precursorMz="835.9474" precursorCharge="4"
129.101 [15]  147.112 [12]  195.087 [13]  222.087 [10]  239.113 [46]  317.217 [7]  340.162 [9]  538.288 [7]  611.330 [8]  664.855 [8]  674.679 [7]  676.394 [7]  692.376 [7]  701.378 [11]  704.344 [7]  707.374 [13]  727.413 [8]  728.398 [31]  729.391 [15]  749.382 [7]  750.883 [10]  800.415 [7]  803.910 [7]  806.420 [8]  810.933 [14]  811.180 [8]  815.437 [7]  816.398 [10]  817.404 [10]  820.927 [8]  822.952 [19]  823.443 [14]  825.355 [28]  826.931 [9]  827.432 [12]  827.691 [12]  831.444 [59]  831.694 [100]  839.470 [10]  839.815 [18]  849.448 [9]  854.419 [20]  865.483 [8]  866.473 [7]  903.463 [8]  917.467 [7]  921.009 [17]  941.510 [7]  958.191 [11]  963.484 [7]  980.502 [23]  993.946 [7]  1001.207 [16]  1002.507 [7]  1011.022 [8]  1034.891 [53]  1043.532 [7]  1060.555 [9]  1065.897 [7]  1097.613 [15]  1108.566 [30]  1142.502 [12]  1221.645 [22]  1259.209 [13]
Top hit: THTEQNNPPKPQKPVPLNVLQDQYKEGIK
Conf.: confident, 99%
Mods: none
Chemical formula: C148H238N42O46
Calculated mass: 3339.7575 Da
Mass error: +0.9 ppm
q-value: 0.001
From protein: Transcription regulatory protein SNF2 (SNF2, P22082)
Residues: 411-439
Taxon: Saccharomyces cerevisiae
Measured neutral mass: 3339.760 Da
Order not shown by the fragments: T1-H2, Q5-N7, P8-K10, P11-K13, P14-V15, P16-N18, Q23-E26, G27-I28
Interpreted peaks:
* 129.10 = y1-18
* 147.11 = y1
* 239.11 = b2
* 317.22 = y3
* 340.16 = b3
* 611.33 = y10^2
* 707.37 = b19^3
* 750.88 = b13^2
* 822.95 = y14^2
* 825.36 = b7
* 831.44 = parent-18^4
* 831.69 = parent-17^4
* 839.47 = y22^3
* 865.48 = y7
* 921.01 = y16^2
* 958.19 = y25^3
* 963.48 = y8-17
* 980.50 = y8
* 1001.21 = y26^3
* 1002.51 = b18-17^2
* 1011.02 = b18^2
* 1034.89 = y27^3
* 1060.56 = b19^2
* 1097.61 = y19^2
* 1108.57 = y9
* 1221.65 = y10

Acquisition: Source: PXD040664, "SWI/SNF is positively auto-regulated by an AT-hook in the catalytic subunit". The sample analysed here came from Saccharomyces cerevisiae. Sample details: material: purified SWI/SNF complex bound to nucleosomes; treatment: BS3 crosslinking; dose: 115 uM BS3; time: 2 h crosslinking. The proteins were cleaved with trypsin. These are HCD spectra acquired on LTQ Orbitrap Elite.